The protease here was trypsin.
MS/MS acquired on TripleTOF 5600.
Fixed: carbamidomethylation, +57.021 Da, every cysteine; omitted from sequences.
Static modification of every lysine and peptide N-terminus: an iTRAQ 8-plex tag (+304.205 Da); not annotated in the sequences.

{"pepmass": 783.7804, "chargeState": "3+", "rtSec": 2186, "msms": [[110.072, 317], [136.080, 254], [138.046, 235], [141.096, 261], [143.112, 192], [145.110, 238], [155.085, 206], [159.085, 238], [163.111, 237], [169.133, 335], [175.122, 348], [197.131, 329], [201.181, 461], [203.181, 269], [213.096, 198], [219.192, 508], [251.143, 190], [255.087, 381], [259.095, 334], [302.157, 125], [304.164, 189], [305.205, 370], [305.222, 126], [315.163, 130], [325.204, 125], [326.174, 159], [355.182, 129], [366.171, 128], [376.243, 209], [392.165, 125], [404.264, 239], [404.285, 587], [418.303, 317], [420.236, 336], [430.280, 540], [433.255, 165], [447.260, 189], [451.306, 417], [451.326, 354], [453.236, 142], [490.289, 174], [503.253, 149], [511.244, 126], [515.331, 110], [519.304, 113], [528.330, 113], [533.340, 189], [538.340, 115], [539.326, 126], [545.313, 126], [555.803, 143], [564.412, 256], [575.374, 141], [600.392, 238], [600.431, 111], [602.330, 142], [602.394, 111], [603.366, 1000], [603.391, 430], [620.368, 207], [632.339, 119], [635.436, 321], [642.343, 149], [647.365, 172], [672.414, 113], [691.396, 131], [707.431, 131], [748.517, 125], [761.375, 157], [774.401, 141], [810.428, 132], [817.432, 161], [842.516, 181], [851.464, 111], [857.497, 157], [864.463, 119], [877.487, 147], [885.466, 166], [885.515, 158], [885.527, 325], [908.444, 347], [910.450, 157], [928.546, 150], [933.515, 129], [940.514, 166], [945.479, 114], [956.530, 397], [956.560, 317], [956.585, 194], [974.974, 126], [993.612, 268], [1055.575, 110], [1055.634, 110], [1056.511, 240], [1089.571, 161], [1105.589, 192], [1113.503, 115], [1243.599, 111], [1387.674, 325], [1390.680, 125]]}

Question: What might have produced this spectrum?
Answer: ANLPGQAVTSLGSTLAIK
How sure: secure, 99%

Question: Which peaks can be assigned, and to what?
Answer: y1+ 451.326, y2+ 564.412, y3+ 635.436, y4+ 748.517, y7+ 993.612, b1+ 376.243, b2+ 490.289, b3+ 603.366, b6+ 885.515, b7+ 956.560, b8+ 1055.634, a3+ 575.374, a7+ 928.546